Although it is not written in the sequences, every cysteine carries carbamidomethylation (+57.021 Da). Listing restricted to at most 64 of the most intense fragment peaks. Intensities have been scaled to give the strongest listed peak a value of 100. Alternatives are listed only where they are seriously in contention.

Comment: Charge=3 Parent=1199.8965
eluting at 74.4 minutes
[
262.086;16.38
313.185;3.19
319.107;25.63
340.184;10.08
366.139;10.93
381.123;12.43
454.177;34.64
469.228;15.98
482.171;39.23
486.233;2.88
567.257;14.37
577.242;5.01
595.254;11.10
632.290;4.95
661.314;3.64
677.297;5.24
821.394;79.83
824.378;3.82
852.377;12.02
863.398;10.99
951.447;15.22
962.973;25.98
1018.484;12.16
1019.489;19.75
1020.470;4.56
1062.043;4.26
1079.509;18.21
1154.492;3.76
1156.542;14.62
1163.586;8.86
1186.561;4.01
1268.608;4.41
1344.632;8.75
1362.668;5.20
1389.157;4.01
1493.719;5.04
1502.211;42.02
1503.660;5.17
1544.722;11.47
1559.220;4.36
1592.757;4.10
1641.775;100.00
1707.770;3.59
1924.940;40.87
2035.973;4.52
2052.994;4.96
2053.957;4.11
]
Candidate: TCGYIPELEYGYVQPSVPPYQHGVSVEVNCR
Estimated confidence: fairly confident, 90%
Alternative assignments: none close
Chemical formula: C160H237N41O50S2 | Monoisotopic mass: 3596.6704 Da | Share of listed intensity explained: 82% | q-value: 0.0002 | From protein: Complement factor H-related protein 5 (CFHR5, Q9BXR6) | Residues: 268-298 | Protein's organism: Homo sapiens
Fragment annotation:
b2 262.09
b3 319.11
internal IPE 340.18
internal CGY 381.12
a4 454.18
internal PELE 469.23
b4 482.17
internal PPYQ 486.23
a5 567.26
b5-H2O 577.24
b5 595.25
internal PELEY 632.29
y5 677.30
y14++ 821.39
y7 863.40
y17++ 962.97
y18-NH3++ 1018.48
y9 1019.49
y10 1156.54
y21++ 1186.56
y24++ 1389.16
y26-NH3++ 1493.72
y26++ 1502.21
y13 1544.72
y14 1641.78
y17 1924.94
b18-H2O 2035.97
y18 2052.99
b18 2053.96

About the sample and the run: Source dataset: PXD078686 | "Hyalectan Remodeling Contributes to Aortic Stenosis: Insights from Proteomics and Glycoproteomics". The sample was sourced from Homo sapiens. Sample details: material: aortic valve leaflet; extract: 4 M guanidine hydrochloride extract (core matrisome), deglycosylated. The protein sample was treated with trypsin for digestion. Acquisition details: instrument Q Exactive HF, fragmentation HCD.